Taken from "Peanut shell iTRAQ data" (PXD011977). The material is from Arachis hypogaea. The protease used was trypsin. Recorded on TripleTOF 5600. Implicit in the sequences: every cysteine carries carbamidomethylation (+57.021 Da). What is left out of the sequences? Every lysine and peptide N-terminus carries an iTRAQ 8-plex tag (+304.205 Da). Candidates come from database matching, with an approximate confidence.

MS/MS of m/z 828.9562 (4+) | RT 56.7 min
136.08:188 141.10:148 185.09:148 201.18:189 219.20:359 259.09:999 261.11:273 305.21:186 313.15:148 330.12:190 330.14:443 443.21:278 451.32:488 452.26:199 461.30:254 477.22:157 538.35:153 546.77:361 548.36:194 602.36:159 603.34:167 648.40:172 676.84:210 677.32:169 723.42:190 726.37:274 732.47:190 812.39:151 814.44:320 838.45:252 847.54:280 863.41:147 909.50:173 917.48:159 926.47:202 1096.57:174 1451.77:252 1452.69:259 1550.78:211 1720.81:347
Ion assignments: 847.54 (y4), 546.77 (b7++), 676.84 (b9++ +PY), 726.37 (b10++ +V), 1550.78 (b11 +V), 926.47 (b14++ +TSL), 917.48 (b14-H2O++), 136.08 (imm Y), 305.21 (tag ion)
Matches:
- RPASNM[Oxidation]DPYVVTSLIADTTILWKP	probable, 90%
Calculated monoisotopic mass: 3311.8049 Da | Error: -2.8 ppm | Bonds covered: 6 of 23 | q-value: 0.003 | Order taken from the database: R1-D7, P8-Y9, T12-L14, I15-I20, L21-P24